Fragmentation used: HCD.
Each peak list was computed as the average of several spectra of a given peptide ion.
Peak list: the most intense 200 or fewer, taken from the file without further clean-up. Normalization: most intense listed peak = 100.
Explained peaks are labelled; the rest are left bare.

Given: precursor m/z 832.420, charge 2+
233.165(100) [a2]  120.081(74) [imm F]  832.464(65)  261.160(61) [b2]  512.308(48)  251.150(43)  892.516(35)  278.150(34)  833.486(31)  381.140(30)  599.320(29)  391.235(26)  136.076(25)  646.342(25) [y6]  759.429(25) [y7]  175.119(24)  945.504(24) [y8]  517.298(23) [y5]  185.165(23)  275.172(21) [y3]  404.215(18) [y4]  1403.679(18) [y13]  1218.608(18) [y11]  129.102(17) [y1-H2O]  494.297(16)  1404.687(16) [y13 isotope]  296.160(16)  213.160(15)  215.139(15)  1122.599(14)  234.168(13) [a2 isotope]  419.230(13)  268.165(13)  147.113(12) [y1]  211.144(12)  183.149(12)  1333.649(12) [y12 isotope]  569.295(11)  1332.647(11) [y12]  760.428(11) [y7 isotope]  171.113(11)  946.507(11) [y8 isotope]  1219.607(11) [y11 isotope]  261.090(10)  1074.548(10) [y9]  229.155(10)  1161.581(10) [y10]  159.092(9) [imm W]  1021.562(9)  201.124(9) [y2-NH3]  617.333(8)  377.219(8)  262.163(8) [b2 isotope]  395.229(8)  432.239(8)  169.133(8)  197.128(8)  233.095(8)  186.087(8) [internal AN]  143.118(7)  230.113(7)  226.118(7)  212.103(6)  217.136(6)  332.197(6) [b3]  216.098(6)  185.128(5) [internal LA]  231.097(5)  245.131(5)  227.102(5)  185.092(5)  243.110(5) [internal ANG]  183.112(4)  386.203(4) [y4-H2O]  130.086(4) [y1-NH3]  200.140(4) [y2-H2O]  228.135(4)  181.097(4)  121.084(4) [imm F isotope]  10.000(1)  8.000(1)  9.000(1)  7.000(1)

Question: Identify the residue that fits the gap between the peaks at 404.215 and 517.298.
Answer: It works out to 113.083, which fits leucine or isoleucine (L/I) (residue mass 113.084).

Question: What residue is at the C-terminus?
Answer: Lysine (K)

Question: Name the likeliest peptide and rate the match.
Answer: FLANGSEWLELEGAK - 99%

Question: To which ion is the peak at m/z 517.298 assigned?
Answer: At m/z 517.298: y5, corresponding to the last 5 residues (LEGAK), charge 1+.

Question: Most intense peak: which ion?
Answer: m/z 233.165 is identified as a2, representing the first 2 residues (FL), charge 1+, minus CO.

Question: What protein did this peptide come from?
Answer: Uncharacterized protein YjjI (yjjI, P37342), residues 79 to 93.